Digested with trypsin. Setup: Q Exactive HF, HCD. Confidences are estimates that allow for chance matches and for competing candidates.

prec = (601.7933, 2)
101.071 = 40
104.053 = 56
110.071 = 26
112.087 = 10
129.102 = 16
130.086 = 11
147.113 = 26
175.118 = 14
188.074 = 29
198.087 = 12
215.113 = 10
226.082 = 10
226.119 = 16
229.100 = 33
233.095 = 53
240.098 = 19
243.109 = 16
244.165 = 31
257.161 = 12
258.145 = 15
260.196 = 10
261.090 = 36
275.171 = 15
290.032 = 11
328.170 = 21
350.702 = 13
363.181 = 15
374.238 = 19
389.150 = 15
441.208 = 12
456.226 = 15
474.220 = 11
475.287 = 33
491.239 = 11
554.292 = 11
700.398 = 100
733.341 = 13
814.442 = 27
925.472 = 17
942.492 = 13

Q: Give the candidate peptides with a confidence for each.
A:
  MEQNPQSQLK (0.99)

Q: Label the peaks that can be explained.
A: 101.071 Q immonium, 104.053 M immonium, 129.102 y1-H2O, 130.086 y1-NH3, 147.113 y1, 215.113 internal-QN-CO, 226.119 internal-PQ, 233.095 a2, 243.109 internal-QN, 260.196 y2, 261.090 b2, 350.702 y6(2+), 389.150 b3, 441.208 internal-PQSQ, 475.287 y4, 554.292 internal-PQSQL, 700.398 y6, 814.442 y7, 925.472 y8-NH3, 942.492 y8